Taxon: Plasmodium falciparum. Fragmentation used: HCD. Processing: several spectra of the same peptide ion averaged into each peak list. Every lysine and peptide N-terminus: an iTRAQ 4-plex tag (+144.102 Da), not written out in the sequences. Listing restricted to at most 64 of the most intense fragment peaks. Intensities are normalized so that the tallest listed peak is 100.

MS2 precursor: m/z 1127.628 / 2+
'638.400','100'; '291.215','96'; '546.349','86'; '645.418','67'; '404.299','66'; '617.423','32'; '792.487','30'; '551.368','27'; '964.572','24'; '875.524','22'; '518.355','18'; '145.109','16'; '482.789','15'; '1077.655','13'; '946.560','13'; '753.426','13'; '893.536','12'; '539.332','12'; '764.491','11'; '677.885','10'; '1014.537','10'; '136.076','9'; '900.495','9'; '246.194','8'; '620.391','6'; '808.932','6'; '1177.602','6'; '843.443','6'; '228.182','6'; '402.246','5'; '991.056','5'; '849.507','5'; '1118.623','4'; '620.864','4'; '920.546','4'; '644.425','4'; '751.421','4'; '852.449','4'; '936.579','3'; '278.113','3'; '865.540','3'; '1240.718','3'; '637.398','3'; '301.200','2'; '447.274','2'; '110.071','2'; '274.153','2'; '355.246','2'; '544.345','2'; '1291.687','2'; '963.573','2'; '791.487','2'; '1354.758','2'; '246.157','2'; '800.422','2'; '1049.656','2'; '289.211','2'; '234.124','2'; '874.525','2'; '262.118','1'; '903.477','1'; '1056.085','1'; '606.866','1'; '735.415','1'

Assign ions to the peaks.
291.22 [y1], 404.30 [y2], 551.37 [y3], 638.40 [y4], 753.43 [y5], 900.50 [y6], 1014.54 [y7], 1177.60 [y8], 991.06 [y14++], 274.15 [b1], 546.35 [b2], 645.42 [b3], 792.49 [b4], 893.54 [b5], 964.57 [b6], 1077.66 [b7], 539.33 [b7++], 1240.72 [b8], 620.86 [b8++], 1354.76 [b9], 677.89 [b9++], 751.42 [b10++], 808.93 [b11++], 852.45 [b12++], 620.39 [y4-H2O], 735.42 [y5-H2O], 875.52 [b5-H2O], 946.56 [b6-H2O], 800.42 [b11-NH3++], 843.44 [b12-H2O++], 246.16 [a1], 518.36 [a2], 617.42 [a3], 764.49 [a4], 865.54 [a5], 936.58 [a6], 1049.66 [a7], 1118.62 [precursor-H2O++], 234.12 [internal NF-CO], 262.12 [internal NF], 278.11 [internal YN], 136.08 [Y immonium], 145.11 [cleaved tag]

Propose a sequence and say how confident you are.
EKVFTALYNFDSFIK
Assignment confidence: 99%

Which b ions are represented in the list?
b1, b2, b3, b4, b5, b6, b7, b8, b9, b10, b11 and b12.

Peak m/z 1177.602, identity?
Assignment for m/z 1177.602: y8, i.e. the last 8 residues (YNFDSFIK), charge 1+.

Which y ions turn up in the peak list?
y1, y2, y3, y4, y5, y6, y7, y8 and y14.